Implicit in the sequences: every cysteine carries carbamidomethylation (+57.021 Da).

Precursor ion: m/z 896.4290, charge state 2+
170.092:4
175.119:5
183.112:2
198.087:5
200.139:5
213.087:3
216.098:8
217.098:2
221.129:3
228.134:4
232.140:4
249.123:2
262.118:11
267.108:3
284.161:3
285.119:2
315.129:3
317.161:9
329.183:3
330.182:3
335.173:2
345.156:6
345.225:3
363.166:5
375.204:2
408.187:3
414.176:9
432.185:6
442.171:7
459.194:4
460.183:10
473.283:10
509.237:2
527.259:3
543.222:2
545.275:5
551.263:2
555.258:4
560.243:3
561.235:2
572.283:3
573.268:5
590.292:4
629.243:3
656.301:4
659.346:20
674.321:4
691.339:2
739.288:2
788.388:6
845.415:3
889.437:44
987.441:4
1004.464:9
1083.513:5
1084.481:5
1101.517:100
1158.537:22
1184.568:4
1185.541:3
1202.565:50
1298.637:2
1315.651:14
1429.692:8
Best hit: GGTFNITPDTEGEQLGR - very strong, 99%
Elemental formula: C75H118N22O29 | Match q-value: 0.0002 | From protein: Heat shock protein 90 (MMYC01_207924, A0A175VT02) | Measured neutral mass: 1790.843 Da | Order taken from the database: G1-T3, G12-E13
Annotated peaks: 175.119 [y1+] | 232.140 [y2+] | 345.225 [y3+] | 473.283 [y4+] | 659.346 [y6+] | 889.437 [y8+] | 1101.517 [y10+] | 551.263 [y10++] | 1202.565 [y11+] | 1315.651 [y12+] | 1429.692 [y13+] | 216.098 [b3+] | 363.166 [b4+] | 590.292 [b6+] | 691.339 [b7+] | 788.388 [b8+] | 1004.464 [b10+] | 1083.513 [y10-H2O+] | 1084.481 [y10-NH3+] | 1185.541 [y11-NH3+] | 198.087 [b3-H2O+] | 345.156 [b4-H2O+] | 459.194 [b5-H2O+] | 460.183 [b5-NH3+] | 572.283 [b6-H2O+] | 573.268 [b6-NH3+] | 674.321 [b7-NH3+] | 987.441 [b10-NH3+] | 335.173 [a4+] | 200.139 [int. NI-CO] | 213.087 [int. PD] | 221.129 [int. TF-CO] | 228.134 [int. NI] | 249.123 [int. TF] | 262.118 [int. FN] | 315.129 [int. GEQ] | 329.183 [int. NIT] | 375.204 [int. FNI] | 629.243 [int. PDTEGE]

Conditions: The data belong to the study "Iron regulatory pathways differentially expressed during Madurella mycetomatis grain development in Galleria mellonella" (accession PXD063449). The sample was prepared from Madurella mycetomatis. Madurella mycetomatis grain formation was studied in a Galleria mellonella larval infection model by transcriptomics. Protein digestion was performed with trypsin. Acquisition: HCD on Q Exactive.